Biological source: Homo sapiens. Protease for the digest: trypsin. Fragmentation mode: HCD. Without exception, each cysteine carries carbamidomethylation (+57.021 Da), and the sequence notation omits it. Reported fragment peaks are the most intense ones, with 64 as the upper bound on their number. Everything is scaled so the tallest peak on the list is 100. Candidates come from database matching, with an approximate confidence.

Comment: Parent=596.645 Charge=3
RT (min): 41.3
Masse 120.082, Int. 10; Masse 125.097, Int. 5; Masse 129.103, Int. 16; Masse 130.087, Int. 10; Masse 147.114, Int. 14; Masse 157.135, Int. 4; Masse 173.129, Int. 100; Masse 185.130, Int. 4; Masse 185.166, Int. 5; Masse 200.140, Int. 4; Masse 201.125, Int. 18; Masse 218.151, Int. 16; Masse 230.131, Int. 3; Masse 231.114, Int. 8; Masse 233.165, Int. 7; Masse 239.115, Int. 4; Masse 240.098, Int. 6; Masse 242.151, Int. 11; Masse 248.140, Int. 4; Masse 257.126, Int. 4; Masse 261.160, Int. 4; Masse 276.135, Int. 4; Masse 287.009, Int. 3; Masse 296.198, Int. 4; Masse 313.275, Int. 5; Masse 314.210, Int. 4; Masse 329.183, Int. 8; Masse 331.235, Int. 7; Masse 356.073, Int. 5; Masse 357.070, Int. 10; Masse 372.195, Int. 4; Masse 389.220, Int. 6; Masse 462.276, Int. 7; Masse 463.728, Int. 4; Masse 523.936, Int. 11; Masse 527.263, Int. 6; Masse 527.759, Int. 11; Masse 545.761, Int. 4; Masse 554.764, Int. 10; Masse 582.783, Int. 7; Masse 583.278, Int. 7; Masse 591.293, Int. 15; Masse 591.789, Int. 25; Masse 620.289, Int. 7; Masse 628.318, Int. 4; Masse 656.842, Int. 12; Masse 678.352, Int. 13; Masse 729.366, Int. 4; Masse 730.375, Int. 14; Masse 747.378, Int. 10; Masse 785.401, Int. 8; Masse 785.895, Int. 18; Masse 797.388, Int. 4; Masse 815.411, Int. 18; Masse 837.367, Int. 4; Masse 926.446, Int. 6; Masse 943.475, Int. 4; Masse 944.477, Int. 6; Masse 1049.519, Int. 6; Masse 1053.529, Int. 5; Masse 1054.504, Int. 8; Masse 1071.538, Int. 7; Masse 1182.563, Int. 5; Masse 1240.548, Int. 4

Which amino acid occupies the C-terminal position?
That is lysine (K).

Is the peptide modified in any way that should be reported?
The answer is no.

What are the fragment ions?
147.114 is y1 +K, 218.151 is y2 +A, 331.235 is y3 +L, 462.276 is y4 +M, 678.352 is y6 +SE, 815.411 is y7 +H, 943.475 is y8 +Q, 1071.538 is y9 +Q, 656.842 is y11++ +LQ, 730.375 is y12++ +F, 201.125 is b2 +SL, 329.183 is b3 +Q, 785.895 is b13++, 129.103 is y1-H2O, 130.087 is y1-NH3, 200.140 is y2-H2O, 314.210 is y3-NH3, 926.446 is y8-NH3, 463.728 is y8-NH3++, 1053.529 is y9-H2O, 1054.504 is y9-NH3, 527.263 is y9-H2O++, 527.759 is y9-NH3++, 1182.563 is y10-NH3, 591.293 is y10-H2O++, 591.789 is y10-NH3++, 785.401 is y13-H2O++, 173.129 is a2, 157.135 is internal-LA-CO, 185.130 is internal-LA, 233.165 is internal-FL-CO, 242.151 is internal-LQ, 248.140 is internal-QF-CO, 257.126 is internal-QQ, 261.160 is internal-FL, 276.135 is internal-QF, 389.220 is internal-LQF, 120.082 is imm. F

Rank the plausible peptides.
SLQFLQQQHSEMLAK 0.99

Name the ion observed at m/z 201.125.
The peak at m/z 201.125 is the ion b2, which here means the first 2 residues (SL), charge 1+.

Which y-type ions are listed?
y1, y2, y3, y4, y6, y7, y8, y9, y11 and y12.